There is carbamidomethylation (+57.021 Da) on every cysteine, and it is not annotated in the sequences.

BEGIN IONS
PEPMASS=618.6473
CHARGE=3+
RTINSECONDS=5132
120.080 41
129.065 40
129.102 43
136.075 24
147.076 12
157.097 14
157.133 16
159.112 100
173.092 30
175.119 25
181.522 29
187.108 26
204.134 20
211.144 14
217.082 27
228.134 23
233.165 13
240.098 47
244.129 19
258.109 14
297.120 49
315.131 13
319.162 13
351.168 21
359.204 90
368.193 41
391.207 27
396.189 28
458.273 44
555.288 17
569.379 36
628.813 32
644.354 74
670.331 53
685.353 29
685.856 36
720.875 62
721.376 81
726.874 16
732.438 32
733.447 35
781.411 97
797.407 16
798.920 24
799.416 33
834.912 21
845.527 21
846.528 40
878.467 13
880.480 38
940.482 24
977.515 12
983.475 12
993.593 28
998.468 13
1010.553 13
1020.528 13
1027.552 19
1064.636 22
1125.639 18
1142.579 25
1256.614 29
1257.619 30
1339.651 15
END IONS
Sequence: EQGVALNDFVHWVPSR [very strong]
PTMs: none; Monoisotopic mass: 1852.9220 Da; Precursor error: -1.1 ppm; Intensity explained: 54%; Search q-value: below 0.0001; From protein: NADPH--hemoprotein reductase (TGME49_219630, S8G8K4); Measured neutral mass: 1852.920 Da; Order taken from the database: E1-Q2, P14-S15
Labelled peaks: 175.119 (y1), 359.204 (y3), 458.273 (y4), 644.354 (y5), 781.411 (y6), 391.207 (y6++), 880.480 (y7), 1027.552 (y8), 1142.579 (y9), 1256.614 (y10), 628.813 (y10++), 685.353 (y11++), 720.875 (y12++), 798.920 (y14++), 258.109 (b2), 315.131 (b3), 240.098 (b2-H2O), 297.120 (b3-H2O), 396.189 (b4-H2O), 129.102 (internal GV-CO), 157.097 (internal GV), 228.134 (internal LN), 120.080 (imm. F), 685.856 (y11++ 13C), 721.376 (y12++ 13C), 799.416 (y14++ 13C), 1257.619 (y10 13C)
Probable second peptide in the scan: TAAFLYPIIAR (2+, m/z 618.36): 173.092 (b2), 244.129 (b3), 569.379 (y5), 732.438 (y6), 845.527 (y7)

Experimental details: Sample source (organism): Toxoplasma gondii ME49. The sample was digested using trypsin. Analysis was carried out on Orbitrap Eclipse.